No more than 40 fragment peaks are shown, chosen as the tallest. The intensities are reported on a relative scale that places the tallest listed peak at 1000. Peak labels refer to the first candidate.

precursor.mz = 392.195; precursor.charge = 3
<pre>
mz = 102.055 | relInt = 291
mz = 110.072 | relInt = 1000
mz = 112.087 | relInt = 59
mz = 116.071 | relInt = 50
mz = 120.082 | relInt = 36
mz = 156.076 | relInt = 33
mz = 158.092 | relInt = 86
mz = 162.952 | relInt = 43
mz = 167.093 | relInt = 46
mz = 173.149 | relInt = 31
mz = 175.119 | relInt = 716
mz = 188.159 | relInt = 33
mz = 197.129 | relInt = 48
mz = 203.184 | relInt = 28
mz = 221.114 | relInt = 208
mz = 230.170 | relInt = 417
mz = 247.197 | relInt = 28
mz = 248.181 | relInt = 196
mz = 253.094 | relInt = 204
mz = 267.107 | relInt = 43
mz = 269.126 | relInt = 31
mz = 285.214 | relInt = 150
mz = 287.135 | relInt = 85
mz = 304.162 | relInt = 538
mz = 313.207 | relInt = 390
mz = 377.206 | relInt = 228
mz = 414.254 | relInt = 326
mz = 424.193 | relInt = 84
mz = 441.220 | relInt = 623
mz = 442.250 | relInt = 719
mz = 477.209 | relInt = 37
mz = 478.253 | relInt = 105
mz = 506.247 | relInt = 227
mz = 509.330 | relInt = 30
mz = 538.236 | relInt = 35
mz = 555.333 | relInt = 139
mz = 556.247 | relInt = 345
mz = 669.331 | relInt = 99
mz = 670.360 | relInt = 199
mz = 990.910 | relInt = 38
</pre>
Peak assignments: 175.119 is y1, 304.162 is y2, 441.220 is y3, 221.114 is y3++, 556.247 is y4, 669.331 is y5, 377.206 is b1, 506.247 is b2, 158.092 is y1-NH3, 287.135 is y2-NH3, 424.193 is y3-NH3, 538.236 is y4-H2O, 442.250 is b2-CH4SO, 555.333 is b3-CH4SO, 670.360 is b4-CH4SO, 478.253 is a2, 253.094 is int(DH), 267.107 is int(HE), 102.055 is imm E, 110.072 is imm H, 112.087 is imm R-NH3, 230.170 is tag ion
Call: [+229.1629]-M[+15.9949]ELDHER - 99%
PTMs: a TMT 6/10/11-plex tag on the N-terminus and oxidation on M1; Calculated mass: 1173.5651 Da; Intensity explained: 80%; Bond coverage: 6 of 6; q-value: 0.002; Specificity: one end was not made by the enzyme

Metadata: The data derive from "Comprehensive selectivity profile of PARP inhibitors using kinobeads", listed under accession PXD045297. The sample originates from Homo sapiens. Conditions of this sample: material: lysate mix of HEK293, K-562, HepG2 cells and placenta; method: kinobeads pull-down, TMT labelled. Digested with trypsin.